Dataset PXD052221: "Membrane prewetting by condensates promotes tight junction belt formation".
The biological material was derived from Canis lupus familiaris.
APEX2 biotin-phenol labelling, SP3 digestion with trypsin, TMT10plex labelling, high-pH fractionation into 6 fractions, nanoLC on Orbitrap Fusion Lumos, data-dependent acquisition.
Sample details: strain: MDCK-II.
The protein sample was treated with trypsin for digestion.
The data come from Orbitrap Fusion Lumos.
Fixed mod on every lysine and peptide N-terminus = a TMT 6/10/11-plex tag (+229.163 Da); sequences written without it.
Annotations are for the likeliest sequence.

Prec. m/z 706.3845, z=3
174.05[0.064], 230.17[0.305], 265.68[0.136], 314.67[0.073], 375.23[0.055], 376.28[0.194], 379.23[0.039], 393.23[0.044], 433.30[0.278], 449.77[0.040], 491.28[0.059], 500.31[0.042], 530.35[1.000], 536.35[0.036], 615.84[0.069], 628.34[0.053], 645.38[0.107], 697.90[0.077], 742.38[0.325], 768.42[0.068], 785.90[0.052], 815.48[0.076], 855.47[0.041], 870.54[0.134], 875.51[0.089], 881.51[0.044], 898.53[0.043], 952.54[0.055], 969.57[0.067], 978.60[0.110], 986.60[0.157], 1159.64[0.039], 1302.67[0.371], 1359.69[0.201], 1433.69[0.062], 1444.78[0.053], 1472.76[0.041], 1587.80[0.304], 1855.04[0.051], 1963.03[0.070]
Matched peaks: 376.28 (y1) | 433.30 (y2) | 530.35 (y3) | 265.68 (y3++) | 645.38 (y4) | 815.48 (y6) | 500.31 (b2) | 393.23 (b5++) | 898.53 (b6) | 449.77 (b6++) | 969.57 (b7) | 1302.67 (b9) | 1359.69 (b10) | 1472.76 (b11) | 1587.80 (b12) | 768.42 (b5-NH3) | 881.51 (b6-NH3) | 952.54 (b7-NH3) | 870.54 (a6) | 1444.78 (a11) | 230.17 (tag ion)
Proposed peptide: NRPTSIAW[+31.9898]DGLDPGK (probable, 90%)
Theoretical neutral mass: 2116.1319 Da; Precursor mass error: -0.1 ppm; Explained intensity: 70%; Order not shown by the fragments: N1-R2, P3-S5, W8-D9